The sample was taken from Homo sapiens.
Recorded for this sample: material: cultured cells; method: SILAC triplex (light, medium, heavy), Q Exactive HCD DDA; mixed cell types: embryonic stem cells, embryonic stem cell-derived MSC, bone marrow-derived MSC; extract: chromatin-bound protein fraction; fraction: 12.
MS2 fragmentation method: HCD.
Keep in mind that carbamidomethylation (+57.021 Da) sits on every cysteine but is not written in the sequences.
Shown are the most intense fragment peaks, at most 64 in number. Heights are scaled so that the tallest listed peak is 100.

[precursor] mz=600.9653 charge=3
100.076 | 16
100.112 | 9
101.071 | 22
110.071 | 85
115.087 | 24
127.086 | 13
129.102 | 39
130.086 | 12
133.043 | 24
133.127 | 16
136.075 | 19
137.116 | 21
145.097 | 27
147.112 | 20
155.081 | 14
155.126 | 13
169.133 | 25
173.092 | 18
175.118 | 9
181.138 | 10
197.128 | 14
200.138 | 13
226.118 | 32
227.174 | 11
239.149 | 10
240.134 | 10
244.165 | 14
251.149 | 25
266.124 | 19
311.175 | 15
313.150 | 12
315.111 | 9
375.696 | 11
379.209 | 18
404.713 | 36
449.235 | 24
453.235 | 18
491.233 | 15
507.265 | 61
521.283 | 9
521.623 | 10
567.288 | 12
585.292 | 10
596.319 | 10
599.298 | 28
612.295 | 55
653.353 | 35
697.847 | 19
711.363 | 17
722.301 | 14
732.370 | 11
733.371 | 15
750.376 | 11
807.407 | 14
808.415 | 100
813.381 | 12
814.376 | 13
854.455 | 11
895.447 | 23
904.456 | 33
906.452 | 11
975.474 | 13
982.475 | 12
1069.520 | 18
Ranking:
- IHQQPQSSSPVYGSSAK [99%]
Theoretical neutral mass: 1799.8802 Da
Cleavages seen: 11 of 16
Species: Homo sapiens
Peak annotations:
100.076 | 16 "none"
100.112 | 9 "none"
101.071 | 22 "imm Q"
110.071 | 85 "imm H"
115.087 | 24 "none"
127.086 | 13 "none"
129.102 | 39 "y1-H2O"
130.086 | 12 "y1-NH3"
133.043 | 24 "none"
133.127 | 16 "none"
136.075 | 19 "imm Y"
137.116 | 21 "none"
145.097 | 27 "none"
147.112 | 20 "y1"
155.081 | 14 "none"
155.126 | 13 "none"
169.133 | 25 "int. PV-CO"
173.092 | 18 "none"
175.118 | 9 "none"
181.138 | 10 "none"
197.128 | 14 "int. PV"
200.138 | 13 "y2-H2O"
226.118 | 32 "int. QP"
227.174 | 11 "none"
239.149 | 10 "none"
240.134 | 10 "none"
244.165 | 14 "none"
251.149 | 25 "b2"
266.124 | 19 "int. HQ"
311.175 | 15 "none"
313.150 | 12 "int. PQS"
315.111 | 9 "none"
375.696 | 11 "none"
379.209 | 18 "b3"
404.713 | 36 "y8++"
449.235 | 24 "y5"
453.235 | 18 "none"
491.233 | 15 "int. HQQP"
507.265 | 61 "b4"
521.283 | 9 "none"
521.623 | 10 "none"
567.288 | 12 "none"
585.292 | 10 "none"
596.319 | 10 "none"
599.298 | 28 "none"
612.295 | 55 "y6"
653.353 | 35 "none"
697.847 | 19 "none"
711.363 | 17 "y7"
722.301 | 14 "none"
732.370 | 11 "b6"
733.371 | 15 "none"
750.376 | 11 "none"
807.407 | 14 "none"
808.415 | 100 "y8"
813.381 | 12 "none"
814.376 | 13 "none"
854.455 | 11 "none"
895.447 | 23 "y9"
904.456 | 33 "none"
906.452 | 11 "none"
975.474 | 13 "none"
982.475 | 12 "y10"
1069.520 | 18 "y11"